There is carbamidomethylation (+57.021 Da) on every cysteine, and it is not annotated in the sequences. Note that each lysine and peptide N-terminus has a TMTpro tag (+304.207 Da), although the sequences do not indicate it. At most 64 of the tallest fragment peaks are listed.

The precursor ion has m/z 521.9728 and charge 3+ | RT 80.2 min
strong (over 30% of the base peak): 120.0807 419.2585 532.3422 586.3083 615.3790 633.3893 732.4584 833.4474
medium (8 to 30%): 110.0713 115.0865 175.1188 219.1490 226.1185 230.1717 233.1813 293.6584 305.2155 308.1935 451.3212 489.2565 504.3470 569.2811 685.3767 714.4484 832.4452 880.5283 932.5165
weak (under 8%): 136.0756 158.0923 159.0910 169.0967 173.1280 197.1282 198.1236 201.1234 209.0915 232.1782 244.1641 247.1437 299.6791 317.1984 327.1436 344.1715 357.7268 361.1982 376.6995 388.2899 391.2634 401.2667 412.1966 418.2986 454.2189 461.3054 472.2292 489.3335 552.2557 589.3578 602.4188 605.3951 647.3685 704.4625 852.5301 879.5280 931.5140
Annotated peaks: {"175.1188": "y(1) +R", "361.1982": "y(2) +W", "489.2565": "y(3) +Q", "586.3083": "y(4) +P", "293.6584": "y(4)²⁺", "685.3767": "y(5) +V", "832.4452": "y(6) +F", "931.5140": "y(7) +V", "419.2585": "b(1) +N", "532.3422": "b(2) +I", "633.3893": "b(3) +T", "732.4584": "b(4) +V", "879.5280": "b(5) +F", "158.0923": "y(1)-NH3", "344.1715": "y(2)-NH3", "472.2292": "y(3)-NH3", "569.2811": "y(4)-NH3", "615.3790": "b(3)-H2O", "714.4484": "b(4)-H2O", "391.2634": "a(1)", "504.3470": "a(2)", "605.3951": "a(3)", "704.4625": "a(4)", "173.1280": "TV-CO internal", "197.1282": "VP internal", "198.1236": "PQ-CO internal", "201.1234": "TV internal", "219.1490": "VF-CO internal", "226.1185": "PQ internal", "247.1437": "VF internal", "412.1966": "PQW internal", "120.0807": "Imm-F", "159.0910": "Imm-W", "305.2155": "whole tag"}
Peptide candidates:
1. NITVFVPQWR (almost certain, 99%)
Molecular formula: C68[13C]7H115N17[15N]2O17 | Calculated mass: 1562.8894 Da | Precursor mass error: +4.6 ppm | Bonds covered: 9 of 9 | Measured neutral mass: 1562.897 Da | Order not shown by the fragments: none

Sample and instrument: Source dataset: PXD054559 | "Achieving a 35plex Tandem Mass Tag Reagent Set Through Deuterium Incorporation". Sample organism: Homo sapiens. Sample details: material: cells. The proteins underwent trypsin digestion. Fragmentation method: HCD.